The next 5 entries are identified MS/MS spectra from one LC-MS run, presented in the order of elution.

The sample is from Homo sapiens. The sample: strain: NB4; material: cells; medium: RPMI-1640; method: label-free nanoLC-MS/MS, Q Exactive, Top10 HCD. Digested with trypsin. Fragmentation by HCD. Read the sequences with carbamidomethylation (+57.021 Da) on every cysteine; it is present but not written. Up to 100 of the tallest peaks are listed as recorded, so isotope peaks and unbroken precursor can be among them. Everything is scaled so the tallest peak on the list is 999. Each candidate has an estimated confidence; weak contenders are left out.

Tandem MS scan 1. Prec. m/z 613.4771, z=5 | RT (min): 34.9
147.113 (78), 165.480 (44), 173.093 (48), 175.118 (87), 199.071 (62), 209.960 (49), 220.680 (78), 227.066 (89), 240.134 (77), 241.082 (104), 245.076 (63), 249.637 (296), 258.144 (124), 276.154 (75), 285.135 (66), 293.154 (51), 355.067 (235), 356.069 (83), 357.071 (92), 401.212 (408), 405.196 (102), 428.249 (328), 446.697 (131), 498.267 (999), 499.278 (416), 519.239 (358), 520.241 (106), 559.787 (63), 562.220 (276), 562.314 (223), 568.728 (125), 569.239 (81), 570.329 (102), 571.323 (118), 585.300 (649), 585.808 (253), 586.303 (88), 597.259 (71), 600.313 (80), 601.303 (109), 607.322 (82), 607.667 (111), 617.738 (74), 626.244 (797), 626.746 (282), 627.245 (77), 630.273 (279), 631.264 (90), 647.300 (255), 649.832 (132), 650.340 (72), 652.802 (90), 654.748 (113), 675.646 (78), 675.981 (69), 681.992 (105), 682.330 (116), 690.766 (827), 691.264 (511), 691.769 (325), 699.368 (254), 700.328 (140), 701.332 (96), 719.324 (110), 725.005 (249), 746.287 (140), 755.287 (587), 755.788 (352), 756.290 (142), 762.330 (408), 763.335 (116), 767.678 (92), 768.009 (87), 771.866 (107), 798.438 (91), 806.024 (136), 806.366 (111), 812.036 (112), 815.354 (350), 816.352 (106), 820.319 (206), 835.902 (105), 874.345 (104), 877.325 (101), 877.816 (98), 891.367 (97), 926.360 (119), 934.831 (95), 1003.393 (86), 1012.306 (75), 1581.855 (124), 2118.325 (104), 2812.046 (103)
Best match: KEAVAAEVKNEEEDQKEDEEDQNEEK as its M+1 isotope [0.90]
Marked peaks:
- y1, 147.11
- y2, 276.15
- y3, 405.20
- y4, 519.24
- y5, 647.30
- y6, 762.33
- y7, 891.37
- b2, 258.14
- b4, 428.25
- b6, 570.33
- b7, 699.37
- b8, 798.44
- b12++, 649.83
- b14++, 771.87
- b15++, 835.90
- b20+++, 767.68
- b21+++, 806.02
- y5-NH3, 630.27
- y7-NH3, 874.35
- y8-NH3, 1003.39
- b2-H2O, 240.13
- y4 isotope, 520.24
- b12++ isotope, 650.34
- y6 isotope, 763.34
- b20+++ isotope, 768.01
- b21+++ isotope, 806.37

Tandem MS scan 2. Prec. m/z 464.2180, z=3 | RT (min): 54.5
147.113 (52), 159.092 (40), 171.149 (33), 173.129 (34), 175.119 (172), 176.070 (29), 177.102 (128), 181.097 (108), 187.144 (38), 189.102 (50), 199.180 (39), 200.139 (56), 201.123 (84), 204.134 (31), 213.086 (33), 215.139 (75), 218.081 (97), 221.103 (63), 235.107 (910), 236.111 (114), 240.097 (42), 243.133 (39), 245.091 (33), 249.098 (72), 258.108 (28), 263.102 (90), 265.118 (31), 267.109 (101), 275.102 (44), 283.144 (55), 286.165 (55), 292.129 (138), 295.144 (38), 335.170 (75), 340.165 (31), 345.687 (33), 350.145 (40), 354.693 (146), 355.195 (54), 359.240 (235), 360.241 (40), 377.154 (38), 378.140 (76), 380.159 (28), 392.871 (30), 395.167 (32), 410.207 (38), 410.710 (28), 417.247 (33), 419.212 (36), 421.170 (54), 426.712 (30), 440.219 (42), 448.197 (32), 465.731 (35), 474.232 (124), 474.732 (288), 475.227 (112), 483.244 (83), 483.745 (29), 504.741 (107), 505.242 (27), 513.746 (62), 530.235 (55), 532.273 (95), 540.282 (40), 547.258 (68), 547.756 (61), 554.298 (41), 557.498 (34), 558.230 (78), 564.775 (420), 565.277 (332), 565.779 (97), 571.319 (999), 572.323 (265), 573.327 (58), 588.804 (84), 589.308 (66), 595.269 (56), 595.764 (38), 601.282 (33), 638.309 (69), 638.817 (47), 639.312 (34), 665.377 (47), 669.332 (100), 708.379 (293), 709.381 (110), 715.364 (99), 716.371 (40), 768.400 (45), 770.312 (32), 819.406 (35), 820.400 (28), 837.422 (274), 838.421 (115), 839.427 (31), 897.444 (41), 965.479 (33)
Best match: N[Deamidated]FYQEHPDLAR [0.99]
Marked peaks:
- y1, 175.12
- y3, 359.24
- y5, 571.32
- y5++, 286.17
- y6, 708.38
- y6++, 354.69
- y7, 837.42
- y7++, 419.21
- y8, 965.48
- y8++, 483.24
- y9++, 564.78
- y10++, 638.31
- b2, 263.10
- y5-NH3, 554.30
- y6-H2O++, 345.69
- y7-H2O, 819.41
- y7-H2O++, 410.21
- y8-NH3++, 474.73
- b2-H2O, 245.09
- a2, 235.11
- PD internal, 213.09
- QE-H2O internal, 240.10
- EH-H2O internal, 249.10
- QE internal, 258.11
- EH internal, 267.11
- YQ internal, 292.13
- HPD internal, 350.15
- QEH-H2O internal, 377.15
- QEH internal, 395.17
- YQE internal, 421.17
- YQEH internal, 558.23
- a2 isotope, 236.11
- y6++ isotope, 355.20
- y3 isotope, 360.24
- y7-H2O++ isotope, 410.71
- y8++ isotope, 483.75
- y9++ isotope, 565.28
- y9++ 2nd isotope, 565.78
- y5 isotope, 572.32
- y5 2nd isotope, 573.33
- y6 isotope, 709.38
- y7 isotope, 838.42
- y7 2nd isotope, 839.43

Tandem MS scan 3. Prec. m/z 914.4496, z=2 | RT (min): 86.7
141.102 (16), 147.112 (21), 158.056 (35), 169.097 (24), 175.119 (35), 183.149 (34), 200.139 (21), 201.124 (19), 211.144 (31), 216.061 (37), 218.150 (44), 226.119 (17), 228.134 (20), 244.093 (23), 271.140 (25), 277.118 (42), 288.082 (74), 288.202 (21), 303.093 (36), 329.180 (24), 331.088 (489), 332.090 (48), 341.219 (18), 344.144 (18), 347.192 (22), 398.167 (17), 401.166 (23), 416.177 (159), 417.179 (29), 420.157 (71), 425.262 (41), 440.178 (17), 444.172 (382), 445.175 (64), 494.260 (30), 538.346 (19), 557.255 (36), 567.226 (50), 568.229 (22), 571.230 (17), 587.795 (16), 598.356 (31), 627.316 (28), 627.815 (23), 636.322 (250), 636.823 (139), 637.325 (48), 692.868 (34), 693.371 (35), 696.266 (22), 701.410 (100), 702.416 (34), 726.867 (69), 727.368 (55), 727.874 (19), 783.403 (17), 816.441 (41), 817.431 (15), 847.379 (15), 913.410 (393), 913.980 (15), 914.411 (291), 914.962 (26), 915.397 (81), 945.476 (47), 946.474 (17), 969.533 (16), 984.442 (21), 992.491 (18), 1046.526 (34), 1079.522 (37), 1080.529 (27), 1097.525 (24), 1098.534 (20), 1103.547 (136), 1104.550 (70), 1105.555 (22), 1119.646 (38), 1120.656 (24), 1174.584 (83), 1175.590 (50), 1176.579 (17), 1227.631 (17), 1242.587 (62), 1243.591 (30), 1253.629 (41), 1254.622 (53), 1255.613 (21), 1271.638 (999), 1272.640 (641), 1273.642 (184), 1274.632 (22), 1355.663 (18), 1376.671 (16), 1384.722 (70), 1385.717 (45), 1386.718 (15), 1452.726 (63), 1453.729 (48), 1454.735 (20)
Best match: [Carbamyl]-GDDLLPAGTEDYIHIR [0.99]
Marked peaks:
- y1, 175.12
- y2, 288.20
- y3, 425.26
- y4, 538.35
- y5, 701.41
- y6, 816.44
- y7, 945.48
- y8, 1046.53
- y9, 1103.55
- y10, 1174.58
- y10++, 587.80
- y11, 1271.64
- y11++, 636.32
- y12, 1384.72
- y12++, 692.87
- b2, 216.06
- b3, 331.09
- b4, 444.17
- b5, 557.26
- y11-H2O, 1253.63
- y11-NH3, 1254.62
- y11-H2O++, 627.32
- a3, 303.09
- a4, 416.18
- PA-CO internal, 141.10
- PA internal, 169.10
- LP-CO internal, 183.15
- LP internal, 211.14
- PAG internal, 226.12
- DDL internal, 344.14
- b3 isotope, 332.09
- a4 isotope, 417.18
- b4 isotope, 445.18
- y11-H2O++ isotope, 627.82
- y11++ isotope, 636.82
- y11++ 2nd isotope, 637.33
- y12++ isotope, 693.37
- y5 isotope, 702.42
- y7 isotope, 946.47
- y9 isotope, 1104.55
- y9 2nd isotope, 1105.56
- y10 isotope, 1175.59
- y11 isotope, 1272.64
- y11 2nd isotope, 1273.64
- y12 isotope, 1385.72
- y12 2nd isotope, 1386.72

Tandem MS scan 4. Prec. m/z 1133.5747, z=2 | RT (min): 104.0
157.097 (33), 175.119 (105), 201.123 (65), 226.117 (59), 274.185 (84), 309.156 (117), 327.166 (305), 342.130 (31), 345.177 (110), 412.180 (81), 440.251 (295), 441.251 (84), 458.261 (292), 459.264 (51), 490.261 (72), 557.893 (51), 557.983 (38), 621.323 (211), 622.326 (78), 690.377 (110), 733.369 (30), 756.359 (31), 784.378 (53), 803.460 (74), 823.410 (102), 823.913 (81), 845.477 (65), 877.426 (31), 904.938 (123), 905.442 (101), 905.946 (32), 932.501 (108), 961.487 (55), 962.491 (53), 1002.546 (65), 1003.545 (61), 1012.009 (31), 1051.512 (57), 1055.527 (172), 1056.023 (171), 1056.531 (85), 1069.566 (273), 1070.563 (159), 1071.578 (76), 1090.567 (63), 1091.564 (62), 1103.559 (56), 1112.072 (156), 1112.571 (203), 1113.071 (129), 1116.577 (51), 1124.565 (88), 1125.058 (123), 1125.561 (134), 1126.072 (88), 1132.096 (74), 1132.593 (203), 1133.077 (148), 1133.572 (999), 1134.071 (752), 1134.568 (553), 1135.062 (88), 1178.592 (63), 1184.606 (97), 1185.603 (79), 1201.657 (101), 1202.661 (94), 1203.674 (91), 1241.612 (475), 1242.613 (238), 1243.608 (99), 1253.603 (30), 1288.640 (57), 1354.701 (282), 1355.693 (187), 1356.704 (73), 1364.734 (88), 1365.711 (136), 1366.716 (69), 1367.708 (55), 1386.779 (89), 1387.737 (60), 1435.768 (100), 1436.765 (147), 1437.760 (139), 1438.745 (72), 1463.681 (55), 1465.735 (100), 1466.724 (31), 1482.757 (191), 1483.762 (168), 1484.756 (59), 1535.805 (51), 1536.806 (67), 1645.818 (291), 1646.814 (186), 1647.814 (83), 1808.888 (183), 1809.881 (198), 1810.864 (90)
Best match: [Carbamyl]-ISTLYYQLGDHELSLSEVR [0.99]
Marked peaks:
- y1, 175.12
- y2, 274.19
- y4, 490.26
- y6, 690.38
- y7, 803.46
- y8, 932.50
- y9, 1069.57
- y11, 1241.61
- y12, 1354.70
- y13, 1482.76
- y14, 1645.82
- y14++, 823.41
- y15, 1808.89
- y15++, 904.94
- y16++, 961.49
- y17++, 1012.01
- y18++, 1055.53
- b1, 157.10
- b3, 345.18
- b4, 458.26
- b5, 621.32
- b6, 784.38
- b12, 1463.68
- y13-NH3, 1465.74
- y13-NH3++, 733.37
- b2-H2O, 226.12
- b3-H2O, 327.17
- b4-H2O, 440.25
- p-H2O++, 1124.57
- p++, 1133.57
- LS internal, 201.12
- b4-H2O isotope, 441.25
- b4 isotope, 459.26
- b5 isotope, 622.33
- y14++ isotope, 823.91
- y15++ isotope, 905.44
- y15++ 2nd isotope, 905.95
- y18++ isotope, 1056.02
- y18++ 2nd isotope, 1056.53
- y9 isotope, 1070.56
- p-H2O++ isotope, 1125.06
- p-H2O++ 2nd isotope, 1125.56
- p-H2O++ 3rd isotope, 1126.07
- p++ isotope, 1134.07
- p++ 2nd isotope, 1134.57
- p++ 3rd isotope, 1135.06
- y11 isotope, 1242.61
- y11 2nd isotope, 1243.61
- y12 isotope, 1355.69
- y12 2nd isotope, 1356.70
- y13 isotope, 1483.76
- y13 2nd isotope, 1484.76
- y14 isotope, 1646.81
- y14 2nd isotope, 1647.81
- y15 isotope, 1809.88

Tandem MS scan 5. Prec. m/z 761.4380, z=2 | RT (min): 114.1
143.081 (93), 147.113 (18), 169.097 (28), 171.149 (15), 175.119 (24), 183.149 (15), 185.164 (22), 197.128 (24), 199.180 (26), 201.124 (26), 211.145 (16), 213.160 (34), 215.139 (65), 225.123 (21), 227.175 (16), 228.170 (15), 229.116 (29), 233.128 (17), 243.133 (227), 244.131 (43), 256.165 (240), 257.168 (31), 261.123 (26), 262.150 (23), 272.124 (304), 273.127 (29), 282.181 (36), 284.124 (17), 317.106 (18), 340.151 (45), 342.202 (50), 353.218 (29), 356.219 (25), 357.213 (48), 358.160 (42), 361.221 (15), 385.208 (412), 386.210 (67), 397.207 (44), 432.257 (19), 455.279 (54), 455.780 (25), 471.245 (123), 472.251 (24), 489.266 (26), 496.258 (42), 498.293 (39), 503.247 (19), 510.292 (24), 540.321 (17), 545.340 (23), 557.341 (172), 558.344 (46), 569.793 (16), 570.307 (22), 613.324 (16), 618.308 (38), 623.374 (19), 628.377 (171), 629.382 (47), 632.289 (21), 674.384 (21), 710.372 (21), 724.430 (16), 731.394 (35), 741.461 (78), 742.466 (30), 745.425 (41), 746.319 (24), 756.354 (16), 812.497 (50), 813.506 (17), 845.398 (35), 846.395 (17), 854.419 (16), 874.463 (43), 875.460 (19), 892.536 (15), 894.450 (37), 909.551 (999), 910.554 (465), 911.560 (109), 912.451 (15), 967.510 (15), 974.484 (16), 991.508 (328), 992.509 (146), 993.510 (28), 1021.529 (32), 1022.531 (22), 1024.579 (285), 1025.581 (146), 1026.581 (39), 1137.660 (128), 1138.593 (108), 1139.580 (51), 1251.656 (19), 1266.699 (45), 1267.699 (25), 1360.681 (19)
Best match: [Carbamyl]-VLELDPALAPVVSR [0.99]
Marked peaks:
- y1, 175.12
- y2, 262.15
- y3, 361.22
- y5, 557.34
- y6, 628.38
- y7, 741.46
- y8, 812.50
- y9, 909.55
- y9++, 455.28
- y10, 1024.58
- y11, 1137.66
- y12, 1266.70
- b1, 143.08
- b2, 256.17
- b3, 385.21
- b4, 498.29
- b5, 613.32
- b6, 710.37
- y7-NH3, 724.43
- a2, 228.17
- a3, 357.21
- PA internal, 169.10
- PV internal, 197.13
- LD-CO internal, 201.12
- LE-CO internal, 215.14
- LE-H2O internal, 225.12
- LD internal, 229.12
- LE internal, 243.13
- PAL internal, 282.18
- DPA internal, 284.12
- ELD-H2O internal, 340.15
- PALA internal, 353.22
- LEL internal, 356.22
- ELD internal, 358.16
- LDPA internal, 397.21
- LELD internal, 471.25
- b2 isotope, 257.17
- b3 isotope, 386.21
- y9++ isotope, 455.78
- LELD internal isotope, 472.25
- y5 isotope, 558.34
- y6 isotope, 629.38
- y7 isotope, 742.47
- y8 isotope, 813.51
- y9 isotope, 910.55
- y9 2nd isotope, 911.56
- y10 isotope, 1025.58
- y10 2nd isotope, 1026.58
- y12 isotope, 1267.70